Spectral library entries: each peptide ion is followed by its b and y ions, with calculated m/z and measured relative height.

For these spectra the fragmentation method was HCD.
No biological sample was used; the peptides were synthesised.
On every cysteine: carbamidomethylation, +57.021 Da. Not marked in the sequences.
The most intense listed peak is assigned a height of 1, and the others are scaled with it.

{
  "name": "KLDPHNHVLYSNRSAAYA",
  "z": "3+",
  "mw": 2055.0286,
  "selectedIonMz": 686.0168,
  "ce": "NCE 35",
  "mass": [242.1863,253.1183,296.1661,324.1554,357.2133,421.7170,471.2512,527.7933,591.3250,638.3256,676.3413,705.3679,733.3628,752.3686,801.8922,839.4006,842.4268,850.4186,866.9475,902.4661,964.4741,1002.4639,1115.5480,1214.6165,1351.6753],
  "abundance": [0.146,0.396,0.042,0.042,0.812,0.750,0.437,0.146,0.062,0.042,0.062,0.167,0.042,0.167,0.146,0.458,0.396,0.500,0.062,0.313,0.062,0.771,1.000,0.271,0.104],
  "assignment": ["b2+","y2+","b5++","y3+","b3+","b7++","b8++","b9++","b5+","y6+","y12++","b6+","y13++","y7+","y14++","y8+","b7+","y15++","b15++","b16++","y17++","y9+","y10+","y11+","y12+"]
}

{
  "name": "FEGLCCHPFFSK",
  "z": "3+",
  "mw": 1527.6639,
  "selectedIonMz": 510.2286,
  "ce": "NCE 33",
  "mass": [147.1128,234.1448,277.1183,313.1708,334.1397,381.2133,381.7003,461.7156,528.2817,541.7310,598.2730,625.3344,626.7837,691.3050,762.3933,922.4240,1082.4546,1148.4652],
  "abundance": [1.000,0.470,0.370,0.060,0.110,0.280,0.050,0.060,0.150,0.580,0.130,0.820,0.870,0.200,0.210,0.240,0.240,0.040],
  "assignment": ["y1+","y2+","b2+","y5++","b3+","y3+","y6++","y7++","y4+","y8++","y9++","y5+","y10++","y11++","y6+","y7+","y8+","b9+"]
}

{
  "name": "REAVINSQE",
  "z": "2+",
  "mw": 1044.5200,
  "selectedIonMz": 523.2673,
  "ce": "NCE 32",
  "mass": [148.0604,276.1190,286.1510,342.1954,357.1881,363.1510,385.7114,456.2565,569.3406,683.3835,760.3835,770.4155,898.4741],
  "abundance": [0.240,0.120,0.040,0.070,0.080,0.070,0.120,0.920,1.000,0.910,0.050,0.310,0.170],
  "assignment": ["y1+","y2+","b2+","b6++","b3+","y3+","b7++","b4+","b5+","b6+","y7+","b7+","b8+"]
}

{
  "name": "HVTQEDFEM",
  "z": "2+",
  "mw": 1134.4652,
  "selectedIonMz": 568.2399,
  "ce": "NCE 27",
  "mass": [150.0583,237.1346,279.1009,298.1454,338.1823,355.6588,426.1693,429.1931,466.2408,595.2834,710.3104,857.3788,986.4214],
  "abundance": [0.780,0.130,0.140,0.040,0.060,0.110,0.030,0.020,0.120,0.200,1.000,0.860,0.870],
  "assignment": ["y1+","b2+","y2+","b5++","b3+","b6++","y3+","b7++","b4+","b5+","b6+","b7+","b8+"]
}

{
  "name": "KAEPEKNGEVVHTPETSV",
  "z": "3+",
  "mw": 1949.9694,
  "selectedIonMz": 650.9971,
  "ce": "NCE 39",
  "mass": [118.0863,200.1394,205.1183,306.1660,329.1819,426.2347,492.2433,532.2613,541.7775,549.2773,555.2773,591.3117,633.3090,659.8411,683.3723,710.3650,823.4127,854.4366,983.4792,1082.5476,1181.6161,1318.6750],
  "abundance": [0.703,0.176,1.000,0.095,0.540,0.027,0.054,0.230,0.081,0.041,0.162,0.041,0.054,0.270,0.122,0.203,0.068,0.068,0.081,0.108,0.176,0.054],
  "assignment": ["y1+","b2+","y2+","y3+","b3+","b4+","b9++","y5+","b10++","y10++","b5+","b11++","y6+","b12++","b6+","b13++","b15++","b8+","b9+","b10+","b11+","b12+"]
}

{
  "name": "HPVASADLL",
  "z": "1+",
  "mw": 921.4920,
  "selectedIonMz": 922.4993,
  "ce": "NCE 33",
  "mass": [235.1190,334.1874,405.2245,492.2565,563.2936,678.3206,785.4404,791.4046],
  "abundance": [1.000,0.290,0.230,0.080,0.110,0.190,0.170,0.230],
  "assignment": ["b2+","b3+","b4+","b5+","b6+","b7+","y8+","b8+"]
}